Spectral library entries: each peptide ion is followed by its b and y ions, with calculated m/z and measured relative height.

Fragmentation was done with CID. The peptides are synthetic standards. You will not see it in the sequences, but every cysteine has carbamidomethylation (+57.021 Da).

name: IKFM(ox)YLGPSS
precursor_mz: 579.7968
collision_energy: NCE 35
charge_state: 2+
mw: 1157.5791
MZ: [812.438, 347.156, 527.276, 917.407, 623.304, 869.459, 536.290, 699.353, 460.240, 242.186, 290.135, 483.760, 770.339, 1053.544, 1045.502, 389.255, 193.082, 435.233, 966.512]
abundance: [100.0, 53.4, 43.6, 43.5, 31.9, 30.5, 30.0, 26.9, 22.5, 21.2, 14.2, 7.7, 3.1, 2.9, 2.6, 1.8, 1.4, 0.6, 0.4]
label: ["b6", "y4", "b9^2", "y8", "y6", "b7", "b4", "b5", "y5", "b2", "y3", "b8^2", "y7", "b9", "y9", "b3", "y2", "b7^2", "b8"]

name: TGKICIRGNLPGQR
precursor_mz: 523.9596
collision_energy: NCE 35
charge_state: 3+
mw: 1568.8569
MZ: [642.354, 585.812, 457.252, 706.401, 400.255, 557.313, 287.171, 734.912, 449.254, 500.771, 634.351, 415.239, 698.380, 741.400, 684.379, 570.336, 229.130, 175.119, 673.370, 360.199, 560.286, 1113.620, 605.840, 443.750, 159.076, 342.693, 829.471, 303.178, 371.204, 285.672, 337.189, 1000.536, 886.493, 897.501, 152.092]
abundance: [100.0, 37.9, 13.2, 12.2, 9.0, 4.9, 4.2, 4.2, 4.1, 3.0, 2.6, 2.0, 2.0, 2.0, 1.6, 1.5, 1.4, 1.3, 1.2, 1.2, 1.1, 0.7, 0.7, 0.5, 0.4, 0.3, 0.3, 0.2, 0.2, 0.2, 0.2, 0.2, 0.1, 0.1, 0.1]
label: ["y11^2", "y10^2", "y4", "y12^2", "b4", "b10^2", "b3", "y13^2", "y8^2", "b9^2", "b12^2", "b7^2", "b13^2", "y7", "y6", "y5", "y4^2", "y1", "b6", "y3", "b5", "b10", "b11^2", "b8^2", "b2", "y6^2", "b7", "y2", "y7^2", "y5^2", "b6^2", "b9", "b8", "y8", "y2^2"]

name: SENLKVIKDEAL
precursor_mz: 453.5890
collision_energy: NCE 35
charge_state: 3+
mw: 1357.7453
MZ: [614.333, 571.843, 572.304, 444.209, 784.456, 217.082, 575.304, 394.232, 688.388, 514.821, 671.372, 578.814, 636.364, 132.102, 787.456, 331.125, 336.190, 392.732, 344.697, 286.656, 203.139, 332.182, 458.279, 915.551, 912.551, 288.155]
abundance: [100.0, 84.0, 68.8, 44.6, 31.8, 20.7, 16.8, 11.6, 10.7, 10.4, 10.1, 10.0, 8.4, 6.4, 5.2, 4.7, 4.0, 3.9, 3.6, 3.0, 2.3, 1.2, 0.6, 0.3, 0.3, 0.1]
label: ["b11^2", "y10^2", "b5", "b4", "b7", "b2", "y5", "y7^2", "y6", "y9^2", "b6", "b10^2", "y11^2", "y1", "y7", "b3", "b6^2", "b7^2", "y6^2", "b5^2", "y2", "y3", "y8^2", "y8", "b8", "y5^2"]

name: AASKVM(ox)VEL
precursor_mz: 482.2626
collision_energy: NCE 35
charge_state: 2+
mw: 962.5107
MZ: [734.412, 416.715, 230.114, 832.423, 703.381, 821.444, 604.312, 446.744, 360.213, 261.145, 367.709, 229.142, 352.194, 358.208, 606.317, 457.277, 507.248, 143.081, 411.225, 302.660, 892.481, 179.608, 132.102]
abundance: [100.0, 49.9, 41.1, 18.4, 11.4, 9.4, 7.0, 5.1, 4.1, 3.8, 3.3, 2.7, 2.5, 2.4, 1.9, 1.7, 1.5, 1.4, 1.2, 0.4, 0.2, 0.1, 0.1]
label: ["y6", "b8^2", "b3", "b8", "b7", "y7", "b6", "y8^2", "y3", "y2", "y6^2", "b5^2", "b7^2", "b4", "y5", "b5", "y4", "b2", "y7^2", "b6^2", "y8", "b4^2", "y1"]

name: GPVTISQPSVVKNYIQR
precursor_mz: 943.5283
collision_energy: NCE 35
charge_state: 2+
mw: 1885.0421
MZ: [1203.684, 1418.775, 816.957, 920.531, 821.463, 1331.743, 693.368, 709.891, 766.433, 602.346, 683.372, 579.325, 1106.632, 1711.938, 1531.859, 666.375, 866.491, 1583.879, 1019.600, 468.282, 1470.795, 1065.594, 1632.907, 416.262, 1307.732, 355.198, 915.018, 966.525, 1193.689, 555.314, 303.178, 867.457, 780.425, 1731.975, 510.303, 553.819, 792.443, 654.370, 735.901, 597.348, 1829.028]
abundance: [100.0, 27.0, 20.6, 12.7, 12.0, 11.2, 9.2, 8.1, 6.6, 4.8, 4.3, 3.6, 3.2, 2.9, 2.9, 2.6, 2.4, 2.3, 2.3, 2.3, 2.0, 1.9, 1.7, 1.5, 1.4, 1.2, 1.2, 1.2, 1.2, 1.2, 0.8, 0.8, 0.8, 0.7, 0.5, 0.5, 0.4, 0.3, 0.2, 0.2, 0.1]
label: ["y10", "y12", "y14^2", "y7", "y6", "y11", "y5", "y12^2", "y13^2", "y10^2", "b7", "y4", "y9", "b16", "y13", "y11^2", "y15^2", "b15", "y8", "b5", "b14", "b11", "y14", "y3", "b13", "b4", "y16^2", "b10", "b12", "b6", "y2", "b9", "b8", "y15", "y8^2", "y9^2", "b15^2", "b13^2", "b14^2", "b12^2", "y16"]

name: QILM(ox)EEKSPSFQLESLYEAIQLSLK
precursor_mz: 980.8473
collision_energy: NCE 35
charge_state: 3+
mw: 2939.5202
MZ: [1064.599, 1297.656, 901.535, 1241.115, 1177.683, 772.493, 1264.715, 1120.543, 1020.503, 701.456, 1085.025, 938.972, 588.372, 1393.757, 882.430, 774.392, 760.355, 460.313, 1341.173, 888.450, 347.229, 838.914, 1306.635, 1177.085, 1397.715, 1350.196, 717.850, 1155.615, 1091.094, 589.345, 1220.136, 1506.841, 891.488, 1434.693, 631.312, 653.821, 1293.654, 1072.534, 1159.566, 502.269, 580.287, 697.382, 1027.046, 1634.900, 1547.777, 451.271, 488.244, 355.234, 1406.738, 351.231, 1676.820, 1781.968, 983.530, 1876.936, 1763.852, 1869.000, 975.482]
abundance: [100.0, 66.8, 60.1, 47.1, 45.3, 41.0, 37.2, 36.7, 36.2, 35.5, 34.0, 31.2, 25.2, 21.2, 19.0, 17.0, 16.9, 16.3, 16.0, 15.0, 14.4, 13.7, 13.5, 13.4, 12.9, 11.4, 10.3, 10.0, 10.0, 8.7, 8.2, 8.1, 8.0, 6.8, 6.4, 5.8, 5.5, 4.9, 4.7, 4.6, 4.6, 4.0, 3.9, 2.9, 2.8, 2.6, 2.5, 2.3, 2.1, 2.1, 1.8, 1.1, 0.8, 0.7, 0.5, 0.3, 0.1]
label: ["y9", "b22^2", "y8", "b21^2", "y10", "y7", "y11", "b19^2", "b17^2", "y6", "b18^2", "b16^2", "y5", "y12", "b15^2", "b13^2", "b6", "y4", "b23^2", "b7", "y3", "b14^2", "b11", "b20^2", "b24^2", "y23^2", "b12^2", "y20^2", "y19^2", "y10^2", "y21^2", "y13", "y15^2", "b12", "b5", "b11^2", "y22^2", "b9", "b10", "b4", "b10^2", "y12^2", "y18^2", "y14", "b13", "y8^2", "b8^2", "b3", "y24^2", "y6^2", "b14", "y15", "y17^2", "b16", "b15", "y16", "b8"]

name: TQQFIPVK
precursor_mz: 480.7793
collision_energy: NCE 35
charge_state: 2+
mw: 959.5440
MZ: [731.445, 343.234, 230.114, 618.325, 603.386, 456.318, 505.241, 358.172, 814.446, 430.255, 715.377, 147.113, 246.181, 366.226, 859.504, 228.663, 302.197]
abundance: [100.0, 64.2, 37.8, 31.7, 25.0, 10.4, 9.0, 8.2, 6.2, 3.9, 3.4, 2.8, 1.1, 1.0, 0.4, 0.2, 0.1]
label: ["y6", "y3", "b2", "b5", "y5", "y4", "b4", "b3", "b7", "y7^2", "b6", "y1", "y2", "y6^2", "y7", "y4^2", "y5^2"]

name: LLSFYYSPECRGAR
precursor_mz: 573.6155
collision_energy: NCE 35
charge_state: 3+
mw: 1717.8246
MZ: [746.836, 629.785, 703.320, 548.254, 227.175, 466.722, 803.378, 737.345, 423.206, 314.207, 787.403, 624.339, 310.158, 461.276, 874.435, 459.279, 708.834, 374.680, 175.119, 619.309, 246.156, 303.178, 971.487, 1100.530, 845.405, 932.437, 230.143]
abundance: [100.0, 18.8, 11.2, 10.9, 6.8, 5.6, 4.2, 3.7, 3.1, 2.3, 1.8, 1.6, 1.6, 0.8, 0.6, 0.5, 0.5, 0.4, 0.2, 0.2, 0.2, 0.2, 0.2, 0.1, 0.1, 0.1, 0.1]
label: ["y12^2", "y10^2", "y11^2", "y9^2", "b2", "y8^2", "y13^2", "b12^2", "y7^2", "b3", "b6", "b5", "y5^2", "b4", "b7", "y4", "b11^2", "y6^2", "y1", "y5", "y2", "y3", "b8", "b9", "y7", "y8", "y4^2"]

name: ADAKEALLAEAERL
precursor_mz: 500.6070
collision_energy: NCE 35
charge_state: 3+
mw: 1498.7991
MZ: [684.859, 442.248, 488.283, 617.325, 406.729, 542.288, 344.685, 417.246, 812.451, 688.362, 699.367, 401.227, 457.769, 883.488, 606.809, 506.769, 657.375, 288.203, 309.166, 386.203, 350.187, 586.283, 557.809, 801.446, 187.071, 515.246, 714.888, 258.108, 258.127, 493.287, 1012.531, 209.126, 914.531]
abundance: [100.0, 90.9, 75.3, 74.3, 52.8, 52.0, 51.9, 46.6, 42.9, 36.4, 29.9, 23.7, 20.2, 15.9, 13.8, 11.4, 11.4, 10.1, 9.2, 7.4, 6.0, 5.3, 3.3, 3.2, 2.7, 2.2, 2.1, 1.3, 1.3, 1.1, 0.7, 0.3, 0.2]
label: ["b13^2", "b9^2", "y4", "y5", "b8^2", "b11^2", "y6^2", "y3", "b8", "y6", "b7", "y7^2", "y8^2", "b9", "b12^2", "b10^2", "y12^2", "y2", "y5^2", "b4", "b7^2", "b6", "y10^2", "y7", "b2", "b5", "y13^2", "b3", "b5^2", "y9^2", "b10", "y3^2", "y8"]

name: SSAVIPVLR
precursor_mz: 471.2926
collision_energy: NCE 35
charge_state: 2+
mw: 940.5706
MZ: [484.324, 597.408, 458.261, 345.177, 696.477, 767.466, 767.514, 384.261, 246.108, 175.071, 175.119, 299.208, 427.777, 288.203, 387.271, 654.382, 555.314, 348.742, 242.666, 854.546]
abundance: [100.0, 67.2, 54.0, 37.7, 21.6, 17.7, 17.7, 11.7, 11.2, 6.1, 6.1, 2.3, 1.8, 0.9, 0.8, 0.7, 0.5, 0.3, 0.3, 0.1]
label: ["y4", "y5", "b5", "b4", "y6", "b8", "y7", "y7^2", "b3", "b2", "y1", "y5^2", "y8^2", "y2", "y3", "b7", "b6", "y6^2", "y4^2", "y8"]

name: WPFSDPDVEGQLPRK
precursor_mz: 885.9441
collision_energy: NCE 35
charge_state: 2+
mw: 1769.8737
MZ: [1138.621, 633.267, 792.904, 926.542, 698.431, 744.378, 845.346, 569.814, 1340.680, 827.473, 1487.749, 431.208, 812.891, 1253.648, 1073.457, 400.267, 513.351, 670.844, 1371.622, 1041.569, 414.240, 627.328, 944.415, 1258.537, 730.320, 641.409, 284.139, 518.240, 463.775, 1584.802, 1130.479, 1624.775, 521.288, 303.214, 1468.674]
abundance: [100.0, 48.2, 31.7, 21.5, 16.4, 15.8, 14.4, 13.3, 11.7, 11.5, 7.7, 7.6, 7.5, 6.5, 6.3, 5.6, 5.2, 5.0, 3.9, 3.5, 2.5, 2.4, 2.3, 2.3, 2.1, 1.8, 1.7, 1.4, 1.1, 1.0, 0.7, 0.5, 0.4, 0.3, 0.2]
label: ["y10", "b5", "y14^2", "y8", "y6", "y13^2", "b7", "y10^2", "y12", "y7", "y13", "b3", "b14^2", "y11", "b9", "y3", "y4", "y12^2", "b12", "y9", "y7^2", "y11^2", "b8", "b11", "b6", "y5", "b2", "b4", "y8^2", "y14", "b10", "b14", "y9^2", "y2", "b13"]

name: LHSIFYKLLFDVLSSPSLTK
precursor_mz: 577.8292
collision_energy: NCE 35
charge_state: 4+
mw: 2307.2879
MZ: [738.916, 719.393, 689.382, 545.329, 795.458, 632.361, 416.742, 721.401, 558.334, 832.477, 360.200, 838.974, 273.168, 761.398, 448.277, 316.684, 732.409, 459.924, 687.719, 251.150, 598.335, 710.408, 361.245, 774.456, 686.722, 501.792, 588.663, 466.277, 445.250, 451.266, 516.640, 657.712, 248.160, 653.866, 889.493, 421.581, 621.013, 929.522, 974.533, 1115.661, 338.182, 299.671, 570.994, 381.203, 931.546, 1031.075, 1002.577, 226.137, 372.559, 1029.580, 334.864, 931.017, 181.126, 1046.573, 297.169, 1377.757, 1476.825, 1193.641, 1081.598, 1589.909]
abundance: [100.0, 66.4, 32.5, 32.3, 30.2, 23.1, 12.6, 10.6, 10.2, 8.8, 6.7, 4.9, 4.0, 3.7, 3.1, 2.8, 2.7, 2.7, 2.4, 2.2, 1.5, 1.4, 1.3, 1.2, 1.2, 1.1, 1.1, 1.0, 0.9, 0.9, 0.8, 0.7, 0.7, 0.6, 0.6, 0.6, 0.6, 0.5, 0.4, 0.4, 0.4, 0.4, 0.4, 0.3, 0.2, 0.2, 0.2, 0.1, 0.1, 0.1, 0.1, 0.1, 0.1, 0.1, 0.1, 0.1, 0.1, 0.1, 0.1, 0.1]
label: ["b12^2", "y7", "b11^2", "y5", "b13^2", "y6", "y8^2", "b19^3", "b9^2", "y8", "y7^2", "b14^2", "y5^2", "b6", "y4", "y6^2", "y19^3", "b11^3", "b18^3", "b2", "b5", "y13^2", "y3", "y14^2", "y18^3", "b8^2", "b15^3", "y9^2", "b7^2", "b4", "y14^3", "y17^3", "y2", "y12^2", "b7", "b10^3", "b16^3", "y16^2", "b17^2", "b9", "b3", "b5^2", "y15^3", "b6^2", "y9", "b18^2", "b8", "b4^2", "b9^3", "y18^2", "b8^3", "b16^2", "y3^2", "y10", "b7^3", "b11", "b12", "y11", "b19^2", "b13"]